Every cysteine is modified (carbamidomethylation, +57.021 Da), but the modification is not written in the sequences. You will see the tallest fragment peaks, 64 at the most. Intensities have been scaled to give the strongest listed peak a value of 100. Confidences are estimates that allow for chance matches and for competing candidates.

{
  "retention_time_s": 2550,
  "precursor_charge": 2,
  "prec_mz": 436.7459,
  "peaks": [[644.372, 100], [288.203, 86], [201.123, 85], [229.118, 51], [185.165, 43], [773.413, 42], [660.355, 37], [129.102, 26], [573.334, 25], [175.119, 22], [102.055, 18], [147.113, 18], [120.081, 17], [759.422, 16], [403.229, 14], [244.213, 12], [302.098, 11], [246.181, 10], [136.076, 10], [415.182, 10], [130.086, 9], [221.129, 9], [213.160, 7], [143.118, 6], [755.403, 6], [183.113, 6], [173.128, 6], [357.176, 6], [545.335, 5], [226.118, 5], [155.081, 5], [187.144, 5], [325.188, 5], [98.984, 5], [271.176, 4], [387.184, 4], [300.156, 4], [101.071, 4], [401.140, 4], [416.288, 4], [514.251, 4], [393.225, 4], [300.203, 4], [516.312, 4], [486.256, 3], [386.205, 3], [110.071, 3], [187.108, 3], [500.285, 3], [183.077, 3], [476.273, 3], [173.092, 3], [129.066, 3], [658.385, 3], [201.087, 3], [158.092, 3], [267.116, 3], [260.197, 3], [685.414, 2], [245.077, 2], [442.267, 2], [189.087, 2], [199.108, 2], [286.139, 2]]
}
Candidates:
#1 VEAGIDIR (prob. 99%)
Precursor mass error: +1.0 ppm | Cleavages seen: 7 of 7 | Order taken from the database: none
Identified fragments:
101.071	int. AG-CO
102.055	Imm-E
129.066	int. AG
158.092	y1-NH3
173.092	int. EA-CO
175.119	y1
183.077	int. EA-H2O
201.087	int. EA
201.123	a2
229.118	b2
271.176	y2-NH3
286.139	int. GID
288.203	y2
300.156	b3
357.176	b4
386.205	y3-NH3
403.229	y3
516.312	y4
573.334	y5
644.372	y6
755.403	y7-H2O
773.413	y7
Another precursor seems to contribute: LVDEGLVK (2+, m/z 436.76): y1 147.113, b2 213.160, y2 246.181, y4 416.288, b5 514.251, y6 660.355, y7 759.422

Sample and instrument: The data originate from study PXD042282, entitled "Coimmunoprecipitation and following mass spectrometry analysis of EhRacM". Species of origin: Entamoeba histolytica HM-1:IMSS. Sample details: strain: HM-1:IMSS; material: trophozoites; genotype: HA-EhRacM overexpression; treatment: DSP crosslinking; medium: BIS medium; extract: anti-HA co-immunoprecipitation eluate. Protein cleavage by trypsin. MS/MS acquired on Orbitrap Fusion Lumos.